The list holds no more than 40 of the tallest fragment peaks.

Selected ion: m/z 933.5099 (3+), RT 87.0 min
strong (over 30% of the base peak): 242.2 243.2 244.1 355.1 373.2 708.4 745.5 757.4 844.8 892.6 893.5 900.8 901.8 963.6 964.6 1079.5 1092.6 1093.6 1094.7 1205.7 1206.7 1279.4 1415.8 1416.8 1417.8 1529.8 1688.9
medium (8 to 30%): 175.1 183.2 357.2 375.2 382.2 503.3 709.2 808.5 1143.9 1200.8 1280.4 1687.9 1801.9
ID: IQGTLEDQIISANPLLEAFGNAKTVR (99%)
Chemical formula: C123H204N34O40
Backbone bonds with an ion: 16 of 25
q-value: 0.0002
Taxon: Homo sapiens
Neutral mass: 2797.508 Da
Order not shown by the fragments: I1-Q2, G3-L5, Q8-I9, S11-A12, P14-L15, G20-A22, T24-V25
Peak assignments: y1 (175.1); b2 (242.2); y3-H2O (357.2); y7^2 (373.2); y3 (375.2); b4-H2O (382.2); y4 (503.3); y13^2 (708.4); y7 (745.5); b7 (757.4); y16^2 (844.8); y8 (892.6); y8 M+1 (893.5); y17^2 (900.8); y9 (963.6); y9 M+1 (964.6); y20^2 (1079.5); y10 (1092.6); y10 M+1 (1093.6); y21^2 (1143.9); y11 (1205.7); y11 M+1 (1206.7); y24^2 (1279.4); y13 (1415.8); y13 M+1 (1416.8); y14 (1529.8); y16 (1687.9)

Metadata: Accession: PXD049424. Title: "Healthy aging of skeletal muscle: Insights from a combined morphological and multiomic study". Sample from Homo sapiens. The sample: material: skeletal muscle biopsy; clinical group: healthy (no neuromuscular disorder); extract: whole tissue protein lysate, tryptic digest. Proteolysis: trypsin. Fragment spectra were generated by HCD and measured on Orbitrap Fusion Lumos. The fragment scans are low resolution (about ±0.5 m/z).